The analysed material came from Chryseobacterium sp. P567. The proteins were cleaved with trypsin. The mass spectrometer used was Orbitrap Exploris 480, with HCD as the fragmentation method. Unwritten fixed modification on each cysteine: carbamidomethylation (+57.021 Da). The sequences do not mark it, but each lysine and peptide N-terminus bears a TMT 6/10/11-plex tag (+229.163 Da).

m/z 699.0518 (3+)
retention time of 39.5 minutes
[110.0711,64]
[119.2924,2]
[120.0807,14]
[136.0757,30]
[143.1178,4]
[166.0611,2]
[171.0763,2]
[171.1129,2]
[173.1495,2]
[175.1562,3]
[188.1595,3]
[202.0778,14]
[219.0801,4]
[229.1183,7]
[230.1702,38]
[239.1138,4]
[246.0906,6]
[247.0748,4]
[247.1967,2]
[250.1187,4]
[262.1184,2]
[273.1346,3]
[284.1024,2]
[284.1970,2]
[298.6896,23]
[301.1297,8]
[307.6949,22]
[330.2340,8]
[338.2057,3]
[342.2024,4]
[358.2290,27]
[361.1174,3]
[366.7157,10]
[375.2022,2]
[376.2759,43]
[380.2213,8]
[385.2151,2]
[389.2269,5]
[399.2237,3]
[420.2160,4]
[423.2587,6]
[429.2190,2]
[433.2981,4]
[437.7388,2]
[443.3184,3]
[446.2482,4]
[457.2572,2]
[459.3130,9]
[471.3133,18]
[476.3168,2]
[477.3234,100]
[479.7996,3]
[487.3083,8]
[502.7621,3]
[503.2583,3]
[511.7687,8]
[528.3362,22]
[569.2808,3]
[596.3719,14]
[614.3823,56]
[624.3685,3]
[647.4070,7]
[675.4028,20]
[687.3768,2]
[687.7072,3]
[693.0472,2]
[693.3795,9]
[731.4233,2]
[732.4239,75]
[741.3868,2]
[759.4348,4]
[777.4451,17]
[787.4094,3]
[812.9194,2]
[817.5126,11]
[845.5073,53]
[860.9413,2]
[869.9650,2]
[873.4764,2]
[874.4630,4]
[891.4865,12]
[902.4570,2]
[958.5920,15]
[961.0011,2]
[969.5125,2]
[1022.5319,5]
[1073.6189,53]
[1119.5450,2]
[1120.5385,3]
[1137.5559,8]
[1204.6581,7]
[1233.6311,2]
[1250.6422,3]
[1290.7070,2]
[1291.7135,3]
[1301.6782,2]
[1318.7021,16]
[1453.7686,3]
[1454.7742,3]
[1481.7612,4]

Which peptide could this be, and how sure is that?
{"QLGFGLLDMNYHTK": "99%"}

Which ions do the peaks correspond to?
y1 +K 376.2759, y2 +T 477.3234, y3 +H 614.3823, y3^2 307.6949, y4 +Y 777.4451, y4^2 389.2269, y5 +N 891.4865, y5^2 446.2482, y6 +M 1022.5319, y6^2 511.7687, y7 +D 1137.5559, y7^2 569.2808, y8 +L 1250.6422, y12^2 812.9194, b1 +Q 358.2290, b2 +L 471.3133, b3 +G 528.3362, b4 +F 675.4028, b5 +G 732.4239, b6 +L 845.5073, b7 +L 958.5920, b8 +D 1073.6189, b9 +M 1204.6581, b10 +N 1318.7021, b11 +Y 1481.7612, y2-H2O 459.3130, y3-H2O 596.3719, y3-H2O^2 298.6896, y4-H2O 759.4348, y4-H2O^2 380.2213, y5-H2O 873.4764, y5-NH3 874.4630, y5-NH3^2 437.7388, y6-H2O^2 502.7621, y6-NH3^2 503.2583, y7-H2O 1119.5450, y7-NH3 1120.5385, b10-NH3 1301.6782, a1 330.2340, a2 443.3184, a4 647.4070, a6 817.5126, a10 1290.7070, a11 1453.7686, prec-H2O^3 693.0472, prec-NH3^3 693.3795, internal LG-CO 143.1178, internal LG 171.1129, internal DM-CO 219.0801, internal LD 229.1183, internal HT 239.1138, internal MN 246.0906, internal DM 247.0748, internal GFG 262.1184, internal YH-CO 273.1346, internal GLL 284.1970, internal YH 301.1297, internal LLD 342.2024, internal DMN 361.1174, internal LGFG 375.2022, internal GLLD 399.2237, imm. H 110.0711, imm. F 120.0807, imm. Y 136.0757, whole tag 230.1702, a10 iso1 1291.7135, a11 iso1 1454.7742

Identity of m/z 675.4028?
m/z 675.4028 corresponds to b4, i.e. the first 4 residues (QLGF), charge 1+.

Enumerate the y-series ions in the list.
y1, y2, y3, y4, y5, y6, y7, y8 and y12.

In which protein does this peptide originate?
oligopeptidase A (EU348_05325, A0A411DJW3, Chryseobacterium indologenes), residues 546 to 559 (shared; other genes: 3).